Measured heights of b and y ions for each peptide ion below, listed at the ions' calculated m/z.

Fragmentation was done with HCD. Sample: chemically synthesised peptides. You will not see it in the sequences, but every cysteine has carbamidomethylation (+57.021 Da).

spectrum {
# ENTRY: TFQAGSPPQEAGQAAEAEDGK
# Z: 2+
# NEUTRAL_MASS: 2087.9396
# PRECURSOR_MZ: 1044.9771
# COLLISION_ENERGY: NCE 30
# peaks
[147.113, 20] [y1]
[204.134, 130] [y2]
[249.123, 90] [b2]
[319.161, 120] [y3]
[377.182, 160] [b3]
[448.219, 120] [b4]
[488.223, 20] [y10^2+]
[505.241, 30] [b5]
[519.241, 170] [y5]
[592.273, 80] [b6]
[648.284, 100] [y6]
[700.818, 80] [y14^2+]
[719.321, 120] [y7]
[749.344, 1000] [y15^2+]
[790.358, 120] [y8]
[792.860, 20] [y16^2+]
[918.416, 30] [y9]
[975.438, 180] [y10]
[1043.479, 20] [b10]
[1046.475, 130] [y11]
[1175.517, 70] [y12]
[1303.576, 30] [y13]
[1400.629, 130] [y14]
[1497.682, 480] [y15]
[1584.714, 30] [y16]
[1641.735, 50] [y17]
[1712.772, 20] [y18]
}

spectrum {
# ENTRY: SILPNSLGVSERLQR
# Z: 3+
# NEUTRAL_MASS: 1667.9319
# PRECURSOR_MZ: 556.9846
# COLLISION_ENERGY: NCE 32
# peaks
[175.119, 30] [y1]
[201.123, 200] [b2]
[314.207, 30] [b3]
[472.767, 40] [y8^2+]
[529.309, 20] [y9^2+]
[572.825, 90] [y10^2+]
[629.847, 130] [y11^2+]
[678.373, 1000] [y12^2+]
[734.915, 300] [y13^2+]
}

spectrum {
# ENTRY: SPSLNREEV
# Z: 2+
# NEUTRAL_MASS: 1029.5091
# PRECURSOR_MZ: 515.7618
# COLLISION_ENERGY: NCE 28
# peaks
[118.086, 100] [y1]
[185.092, 430] [b2]
[247.129, 20] [y2]
[272.124, 120] [b3]
[385.208, 30] [b4]
[392.701, 40] [b7^2+]
[423.719, 40] [y7^2+]
[457.222, 300] [b8^2+]
[472.246, 1000] [y8^2+]
[499.251, 10] [b5]
[532.273, 70] [y4]
[646.315, 500] [y5]
[655.352, 30] [b6]
[759.400, 310] [y6]
[784.395, 60] [b7]
[846.432, 1000] [y7]
[913.437, 110] [b8]
[943.484, 60] [y8]
}

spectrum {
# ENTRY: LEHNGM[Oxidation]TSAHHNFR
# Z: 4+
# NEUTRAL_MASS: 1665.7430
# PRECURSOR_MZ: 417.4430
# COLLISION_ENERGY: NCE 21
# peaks
[243.134, 107] [b2]
[287.148, 464] [y4^2+]
[290.144, 36] [y7^3+]
[349.650, 36] [b6^2+]
[355.678, 214] [y5^2+]
[372.838, 71] [y9^3+]
[380.193, 36] [b3]
[391.196, 286] [y6^2+]
[391.845, 36] [y10^3+]
[434.712, 500] [y7^2+]
[436.230, 179] [y3]
[475.546, 464] [y12^3+]
[485.236, 1000] [y8^2+]
[518.560, 607] [y13^3+]
[547.738, 36] [b10^2+]
[551.257, 143] [b5]
[573.289, 214] [y4]
[587.265, 36] [y10^2+]
[644.286, 107] [y11^2+]
}